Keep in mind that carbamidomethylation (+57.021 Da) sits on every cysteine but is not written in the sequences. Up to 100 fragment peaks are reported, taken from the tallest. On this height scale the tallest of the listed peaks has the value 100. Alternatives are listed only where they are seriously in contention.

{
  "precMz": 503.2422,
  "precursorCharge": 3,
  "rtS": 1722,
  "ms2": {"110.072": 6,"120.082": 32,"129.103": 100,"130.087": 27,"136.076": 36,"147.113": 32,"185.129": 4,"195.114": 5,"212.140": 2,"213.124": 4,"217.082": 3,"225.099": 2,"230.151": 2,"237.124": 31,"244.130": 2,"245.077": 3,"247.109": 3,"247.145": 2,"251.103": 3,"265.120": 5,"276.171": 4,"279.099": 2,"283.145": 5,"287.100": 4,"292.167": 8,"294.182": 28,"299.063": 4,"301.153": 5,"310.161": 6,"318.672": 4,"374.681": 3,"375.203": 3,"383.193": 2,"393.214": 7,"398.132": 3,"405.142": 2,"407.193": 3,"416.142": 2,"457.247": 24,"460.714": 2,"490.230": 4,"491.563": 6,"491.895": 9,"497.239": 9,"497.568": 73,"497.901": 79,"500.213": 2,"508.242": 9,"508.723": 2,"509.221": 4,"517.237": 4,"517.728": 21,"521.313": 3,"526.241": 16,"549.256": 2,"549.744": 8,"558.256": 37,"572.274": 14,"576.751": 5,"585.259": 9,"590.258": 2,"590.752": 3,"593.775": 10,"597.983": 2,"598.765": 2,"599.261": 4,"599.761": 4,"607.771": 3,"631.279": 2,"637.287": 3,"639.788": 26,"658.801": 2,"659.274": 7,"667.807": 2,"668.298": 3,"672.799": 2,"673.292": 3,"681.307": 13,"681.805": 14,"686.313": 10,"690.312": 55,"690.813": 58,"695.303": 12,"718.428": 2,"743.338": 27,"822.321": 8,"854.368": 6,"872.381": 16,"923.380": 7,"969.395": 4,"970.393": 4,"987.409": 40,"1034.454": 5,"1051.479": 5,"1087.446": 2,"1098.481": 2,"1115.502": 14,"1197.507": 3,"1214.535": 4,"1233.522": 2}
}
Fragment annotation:
* 147.11 = y1 +K
* 294.18 = y2 +F
* 457.25 = y3 +Y
* 572.27 = y4 +D
* 686.31 = y5 +N
* 743.34 = y6 +G
* 872.38 = y7 +E
* 987.41 = y8 +D
* 1115.50 = y9 +K
* 558.26 = y9++
* 639.79 = y10++ +Y
* 690.31 = y11++ +T
* 230.15 = b2 +KT
* 393.21 = b3 +Y
* 521.31 = b4 +K
* 318.67 = b5++ +D
* 383.19 = b6++ +E
* 1051.48 = b9 +GND
* 526.24 = b9++
* 1214.54 = b10 +Y
* 607.77 = b10++
* 681.31 = b11++ +F
* 129.10 = y1-H2O
* 130.09 = y1-NH3
* 276.17 = y2-H2O
* 854.37 = y7-H2O
* 969.40 = y8-H2O
* 1098.48 = y9-NH3
* 549.26 = y9-H2O++
* 549.74 = y9-NH3++
* 631.28 = y10-NH3++
* 681.81 = y11-NH3++
* 212.14 = b2-H2O
* 213.12 = b2-NH3
* 375.20 = b3-H2O
* 310.16 = b5-NH3++
* 374.68 = b6-NH3++
* 1034.45 = b9-NH3
* 517.24 = b9-H2O++
* 517.73 = b9-NH3++
* 1197.51 = b10-NH3
* 598.77 = b10-H2O++
* 599.26 = b10-NH3++
* 672.80 = b11-NH3++
* 497.24 = precursor-H2O+++
* 497.57 = precursor-NH3+++
* 217.08 = int DE-CO
* 237.12 = int TY-CO
* 244.13 = int KD
* 245.08 = int DE
* 247.11 = int TY-H2O
* 251.10 = int DY-CO
* 265.12 = int TY
* 279.10 = int DY
* 287.10 = int GND
* 292.17 = int YK
* 407.19 = int YKD
* 416.14 = int DEGN
* 508.24 = int TYKD
* 120.08 = imm F
* 136.08 = imm Y
* 497.90 = precursor-NH3+++ isotope
* 599.76 = b10-NH3++ isotope
* 690.81 = y11++ isotope
* 970.39 = y8-H2O isotope
Leading candidate: KTYKDEGNDYFK
Posterior probability: 99%
Modifications: none; Chemical formula: C68H98N16O23; Calculated monoisotopic mass: 1506.6991 Da; Mass error: +3.8 ppm; Backbone bonds with an ion: 11 of 11; Protein: Tetratricopeptide repeat protein 4 (TTC4, O95801); Protein positions: 80-91; Organism: Homo sapiens; Residues the ladder does not order: none

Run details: Source species: Homo sapiens. Acquired with HCD fragmentation.